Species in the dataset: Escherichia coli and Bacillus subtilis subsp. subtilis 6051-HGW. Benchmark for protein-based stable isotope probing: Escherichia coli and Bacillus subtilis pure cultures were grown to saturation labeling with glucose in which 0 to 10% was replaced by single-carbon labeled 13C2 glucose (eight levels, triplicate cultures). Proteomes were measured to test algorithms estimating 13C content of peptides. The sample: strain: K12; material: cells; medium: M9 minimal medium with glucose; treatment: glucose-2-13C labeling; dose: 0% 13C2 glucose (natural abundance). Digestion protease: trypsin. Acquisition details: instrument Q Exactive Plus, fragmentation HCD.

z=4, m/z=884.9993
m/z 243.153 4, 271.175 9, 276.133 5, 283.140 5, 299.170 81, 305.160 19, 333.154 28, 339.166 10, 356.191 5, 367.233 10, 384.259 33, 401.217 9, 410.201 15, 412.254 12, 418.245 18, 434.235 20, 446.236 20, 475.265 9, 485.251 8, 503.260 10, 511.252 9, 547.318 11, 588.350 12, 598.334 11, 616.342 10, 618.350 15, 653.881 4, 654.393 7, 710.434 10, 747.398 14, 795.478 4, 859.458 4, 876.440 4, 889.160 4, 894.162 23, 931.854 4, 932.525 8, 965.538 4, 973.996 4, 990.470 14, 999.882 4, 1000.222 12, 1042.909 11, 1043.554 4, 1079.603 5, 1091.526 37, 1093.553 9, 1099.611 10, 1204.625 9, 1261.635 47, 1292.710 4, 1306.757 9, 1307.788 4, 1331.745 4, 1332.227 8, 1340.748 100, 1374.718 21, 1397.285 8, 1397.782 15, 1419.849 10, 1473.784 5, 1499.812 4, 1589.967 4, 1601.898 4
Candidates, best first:
#1 IQGIGAGFIPANLDLKLVDKVIGITNEEAISTAR (confidence 99%)
Formula: C158H266N42O49; Calculated monoisotopic mass: 3535.9614 Da; Mass error: +1.9 ppm; Explained intensity: 64%; Cleavages seen: 15 of 33; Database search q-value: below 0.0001; From protein: Cysteine synthase A (cysK, P0ABK6); Position in protein: 227-260; Precursor neutral mass: 3535.968 Da
Annotated peaks: a3+ = 271.175; internal AGF = 276.133; internal PAN = 283.140; b3+ = 299.170; internal GAGF = 333.154; internal QGIG = 356.191; a4+ = 384.259; b4+ = 412.254; y4+ = 434.235; internal PANLD = 511.252; y5+ = 547.318; y6+ = 618.350; y7+ = 747.398; y8+ = 876.440; y25+++ = 894.162; y26+++ = 931.854; y28+++ = 999.882; y28+++ 13C = 1000.222; y10+ = 1091.526; y11+ = 1204.625; y12+ = 1261.635; y25-H2O++ = 1331.745; y25-NH3++ = 1332.227; y25++ = 1340.748; y13+ = 1374.718; y26++ = 1397.285; y26++ 13C = 1397.782; y14+ = 1473.784